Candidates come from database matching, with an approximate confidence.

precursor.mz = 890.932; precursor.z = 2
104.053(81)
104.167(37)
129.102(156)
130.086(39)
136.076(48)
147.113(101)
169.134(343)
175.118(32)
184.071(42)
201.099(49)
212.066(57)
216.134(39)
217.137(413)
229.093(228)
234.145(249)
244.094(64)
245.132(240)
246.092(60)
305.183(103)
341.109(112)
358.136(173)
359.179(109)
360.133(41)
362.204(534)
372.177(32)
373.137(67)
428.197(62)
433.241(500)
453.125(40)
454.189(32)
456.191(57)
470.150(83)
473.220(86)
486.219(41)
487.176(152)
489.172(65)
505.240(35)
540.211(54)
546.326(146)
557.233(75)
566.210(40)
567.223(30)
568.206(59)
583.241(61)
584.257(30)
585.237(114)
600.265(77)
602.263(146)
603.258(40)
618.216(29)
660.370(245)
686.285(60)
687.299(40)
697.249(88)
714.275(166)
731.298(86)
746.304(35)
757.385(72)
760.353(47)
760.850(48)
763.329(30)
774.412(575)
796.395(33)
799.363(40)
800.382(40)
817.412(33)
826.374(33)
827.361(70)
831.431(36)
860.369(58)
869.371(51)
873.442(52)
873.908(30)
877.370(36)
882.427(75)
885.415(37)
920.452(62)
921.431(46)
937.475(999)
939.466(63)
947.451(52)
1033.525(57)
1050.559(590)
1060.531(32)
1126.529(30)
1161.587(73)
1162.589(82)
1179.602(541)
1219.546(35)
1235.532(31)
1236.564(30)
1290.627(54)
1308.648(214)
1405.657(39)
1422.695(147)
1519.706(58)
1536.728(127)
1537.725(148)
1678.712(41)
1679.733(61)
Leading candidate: LMNNEELYNNLAGASK
Est. probability: 99%
Chemical formula: C75H121N21O27S
Matched intensity: 78%
Cleavages seen: 14 of 15
Precursor neutral mass: 1779.849 Da
Fragment assignments:
y9+ 937.475
y10+ 1050.559
y8+ 774.412
y11+ 1179.602
y4+ 362.204
y5+ 433.241
a2+ 217.137
y2+ 234.145
y7+ 660.370
b2+ 245.132
internal NN 229.093
y12+ 1308.648
internal NNE 358.136
b6-NH3+ 714.275
y1-H2O+ 129.102
internal NNEE 487.176
y14+ isotope 1537.725
y13+ 1422.695
y6+ 546.326
b5+ 602.263
y14+ 1536.728
b5-NH3+ 585.237
b3+ 359.179
y3+ 305.183
y1+ 147.113
b6+ 731.298
b4+ 473.220
y11-NH3+ 1162.589
imm(M) 104.053
precursor-NH3++ 882.427
y11-H2O+ 1161.587
y8-NH3+ 757.385
b7-NH3+ 827.361
internal NEE 373.137
internal NE 244.094
y9-NH3+ 920.452
internal MN 246.092
y14-NH3+ 1519.706
y10-NH3+ 1033.525
b4-NH3+ 456.191
y12-H2O+ 1290.627
internal NN-CO 201.099
imm(Y) 136.076
y14-NH3++ isotope 760.850
y14-NH3++ 760.353
internal MNN 360.133
internal NEEL 486.219
y1-NH3+ 130.086
y13-NH3+ 1405.657
y2-H2O+ 216.134
internal LYNN 505.240
b7-H2O+ 826.374
internal EEL 372.177
b10+ 1235.532
b5-H2O+ 584.257

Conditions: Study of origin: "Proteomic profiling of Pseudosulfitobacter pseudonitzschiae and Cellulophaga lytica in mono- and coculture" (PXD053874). The study's record names Cellulophaga lytica and Pseudosulfitobacter pseudonitzschiae. The sample: material: cells from agar colonies; medium: RMAR agar (1.2% agar). Protease: trypsin. Measured on Orbitrap Exploris 480 (HCD).